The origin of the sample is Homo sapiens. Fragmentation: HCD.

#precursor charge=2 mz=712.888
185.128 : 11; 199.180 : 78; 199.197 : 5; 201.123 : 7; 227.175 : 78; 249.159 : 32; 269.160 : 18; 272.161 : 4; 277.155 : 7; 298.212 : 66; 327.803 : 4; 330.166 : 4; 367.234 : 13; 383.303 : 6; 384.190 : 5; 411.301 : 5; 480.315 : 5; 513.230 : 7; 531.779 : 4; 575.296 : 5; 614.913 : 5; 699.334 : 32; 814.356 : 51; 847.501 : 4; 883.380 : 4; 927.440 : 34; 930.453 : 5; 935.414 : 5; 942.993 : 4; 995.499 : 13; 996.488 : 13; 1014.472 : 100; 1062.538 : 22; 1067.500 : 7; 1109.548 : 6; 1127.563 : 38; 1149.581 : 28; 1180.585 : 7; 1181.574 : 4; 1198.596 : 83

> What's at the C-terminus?
The residue is leucine or isoleucine (L/I).

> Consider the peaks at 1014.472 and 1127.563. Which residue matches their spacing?
Observed difference: 113.091. Matching residue: leucine or isoleucine (L/I). Residue mass: 113.084.

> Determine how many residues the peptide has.
Number of residues: 13.

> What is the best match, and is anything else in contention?
LIALSIDSVEDHL
P(correct): 99%

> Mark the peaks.
1014.472 [y9]; 1198.596 [y11]; 199.180 [a2]; 227.175 [b2]; 298.212 [b3]; 814.356 [y7]; 1127.563 [y10]; 927.440 [y8]; 699.334 [y6]; 269.160 [y2]; 185.128 [int. IA]; 513.230 [y4]; 201.123 [int. LS]; 1180.585 [y11-H2O]; 383.303 [a4]; 1109.548 [y10-H2O]; 384.190 [y3]; 480.315 [b5-H2O]; 411.301 [b4]; 272.161 [int. ALS]

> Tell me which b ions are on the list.
b2, b3 and b4.

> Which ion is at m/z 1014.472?
Ion: y9. m/z: 1014.472. Corresponds to the last 9 residues (SIDSVEDHL), charge 1+.

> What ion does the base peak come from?
You are looking at y9 at m/z 1014.472, which corresponds to the last 9 residues (SIDSVEDHL), charge 1+.